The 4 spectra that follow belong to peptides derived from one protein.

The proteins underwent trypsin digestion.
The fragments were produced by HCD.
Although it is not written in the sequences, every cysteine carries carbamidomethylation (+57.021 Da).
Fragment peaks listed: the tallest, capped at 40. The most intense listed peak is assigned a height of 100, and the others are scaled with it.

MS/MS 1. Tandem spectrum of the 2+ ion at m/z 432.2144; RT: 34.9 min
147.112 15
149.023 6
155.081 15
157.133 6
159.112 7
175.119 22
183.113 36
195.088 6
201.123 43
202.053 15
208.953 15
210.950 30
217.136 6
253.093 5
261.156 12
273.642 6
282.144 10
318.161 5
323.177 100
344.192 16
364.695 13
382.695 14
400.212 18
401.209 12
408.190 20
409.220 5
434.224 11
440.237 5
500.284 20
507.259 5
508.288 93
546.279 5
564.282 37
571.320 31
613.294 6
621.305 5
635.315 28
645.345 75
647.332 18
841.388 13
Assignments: {"y1+ +R": 175.12, "y4+ +GLY": 508.29, "y5+ +H": 645.35, "y5++": 323.18, "b2-CH4SO+": 155.08, "prec-CH4SO++": 400.21}
Rank 1: AM(ox)HGLYR
Match probability: 95%

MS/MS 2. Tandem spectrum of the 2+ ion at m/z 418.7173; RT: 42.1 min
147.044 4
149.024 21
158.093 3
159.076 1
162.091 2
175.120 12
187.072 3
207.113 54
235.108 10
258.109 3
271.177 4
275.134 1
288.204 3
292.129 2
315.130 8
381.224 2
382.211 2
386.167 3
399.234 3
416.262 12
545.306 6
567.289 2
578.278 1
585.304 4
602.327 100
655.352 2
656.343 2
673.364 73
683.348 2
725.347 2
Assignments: {"y1+ +R": 175.12, "y2+ +I": 288.20, "y3+ +Q": 416.26, "y4+ +E": 545.31, "y5+ +G": 602.33, "y6+ +A": 673.36, "b2+ +YA": 235.11, "b3+ +G": 292.13, "y1-NH3+": 158.09, "y2-NH3+": 271.18, "y3-NH3+": 399.23, "y5-NH3+": 585.30, "y6-H2O+": 655.35, "y6-NH3+": 656.34, "a2+": 207.11, "int(GE-CO)": 159.08, "int(GE)": 187.07, "int(EQ)": 258.11, "int(GEQ)": 315.13, "int(AGEQ)": 386.17}
Rank 1: YAGEQIR
Match probability: 99%

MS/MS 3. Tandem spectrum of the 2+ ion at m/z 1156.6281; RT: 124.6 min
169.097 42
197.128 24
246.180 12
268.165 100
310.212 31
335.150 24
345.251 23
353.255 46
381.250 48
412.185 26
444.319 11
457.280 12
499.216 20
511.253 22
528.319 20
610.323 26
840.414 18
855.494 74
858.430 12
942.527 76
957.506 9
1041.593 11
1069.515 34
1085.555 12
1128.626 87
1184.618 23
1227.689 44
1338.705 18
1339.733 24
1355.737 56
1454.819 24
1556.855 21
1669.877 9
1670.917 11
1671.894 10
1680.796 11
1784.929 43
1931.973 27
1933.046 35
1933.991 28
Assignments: {"y2+ +VK": 246.18, "y3+ +V": 345.25, "y4+ +V": 444.32, "y8+": 855.49, "y9+ +S": 942.53, "y10+ +V": 1041.59, "y11+ +S": 1128.63, "y12+ +V": 1227.69, "y13+ +Q": 1355.74, "y14+ +V": 1454.82, "y17+ +DNT": 1784.93, "y18+ +F": 1931.97, "b2+ +AP": 169.10, "b3+ +V": 268.17, "b4+ +I": 381.25, "b5+ +F": 528.32, "b8+ +DNT": 858.43, "b9+ +V": 957.51, "b10+ +Q": 1085.56, "b11+ +V": 1184.62, "y13-NH3+": 1338.71, "b8-H2O+": 840.41, "a4+": 353.26, "int(PV)": 197.13, "int(PVI)": 310.21, "int(PANE)": 412.19, "int(PVIF)": 457.28, "int(PANEV)": 511.25, "int(PANEVV)": 610.32}
Rank 1: APVIFDNTVQVSVSPANEVVVK
Match probability: 99%

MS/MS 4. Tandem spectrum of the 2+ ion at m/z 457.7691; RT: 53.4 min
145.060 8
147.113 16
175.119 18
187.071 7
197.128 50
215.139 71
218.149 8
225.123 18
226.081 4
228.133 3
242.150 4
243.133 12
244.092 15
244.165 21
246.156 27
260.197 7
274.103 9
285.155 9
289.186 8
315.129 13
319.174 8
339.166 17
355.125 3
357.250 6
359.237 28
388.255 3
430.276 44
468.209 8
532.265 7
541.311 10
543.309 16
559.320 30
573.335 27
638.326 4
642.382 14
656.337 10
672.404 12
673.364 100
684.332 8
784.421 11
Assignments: {"y1+ +K": 147.11, "y2+ +A": 218.15, "y3+ +A": 289.19, "y4+ +V": 388.26, "y6+ +GQ": 573.34, "y7+ +V": 672.40, "b2+ +EL": 243.13, "b2-H2O+": 225.12, "a2+": 215.14, "int(VAA)": 242.15, "int(VGQ)": 285.16}
Rank 1: ELVGQVAAK
Match probability: 99%

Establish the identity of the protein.
Large ribosomal subunit protein uL6 (rplF, Q6MJ27, Bdellovibrio bacteriovorus).

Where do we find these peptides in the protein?
APVIFDNTVQVSVSPANEVVVK (7-28), AMHGLYR (64-70), ELVGQVAAK (140-148), YAGEQIR (165-171).

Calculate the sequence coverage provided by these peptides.
That is 45 of 180 residues, so 25%.